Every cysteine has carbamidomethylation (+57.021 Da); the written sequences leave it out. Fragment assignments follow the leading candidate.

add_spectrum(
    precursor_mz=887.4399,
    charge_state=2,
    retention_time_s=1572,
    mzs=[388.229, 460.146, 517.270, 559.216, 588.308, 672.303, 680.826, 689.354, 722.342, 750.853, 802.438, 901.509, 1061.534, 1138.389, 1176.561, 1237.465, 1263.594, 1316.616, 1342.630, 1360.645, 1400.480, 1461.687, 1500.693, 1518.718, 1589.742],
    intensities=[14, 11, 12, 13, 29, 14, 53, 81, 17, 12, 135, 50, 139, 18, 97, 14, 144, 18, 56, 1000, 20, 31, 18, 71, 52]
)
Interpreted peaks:
- 388.229: y4
- 517.270: y5
- 588.308: y6
- 689.354: y7
- 802.438: y8
- 901.509: y9
- 1061.534: y10
- 1176.561: y11
- 1263.594: y12
- 1360.645: y13
- 680.826: y13²⁺
- 1461.687: y14
- 1518.718: y15
- 1589.742: y16
- 1342.630: y13-H2O
- 722.342: y14-H2O²⁺
- 1500.693: y15-H2O
- 750.853: y15-H2O²⁺
- 460.146: int(PSDC)
- 559.216: int(PSDCV)
- 672.303: int(PSDCVL)
Assignment: ALAGTPSDCVLTAEAAAR (99%)
Formula: C73H124N22O27S; Calculated mass: 1772.8727 Da; Precursor mass error: -4.2 ppm; Share of listed intensity explained: 97%; Cleavages seen: 13 of 17; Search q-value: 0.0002; Observed mass: 1772.865 Da; Residues whose order the peaks leave open: A1-L2, A15-R18

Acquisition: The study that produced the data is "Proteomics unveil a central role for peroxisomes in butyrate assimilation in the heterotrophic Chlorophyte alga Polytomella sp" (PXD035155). Sample species: Polytomella sp. SAG 198.80. Recorded for this sample: strain: SAG 198.80; material: cells; medium: HBP medium with butyrate (1 gC/L); time: exponential growth phase. Peptides were generated by digestion with trypsin. Spectrometer: Q Exactive HF.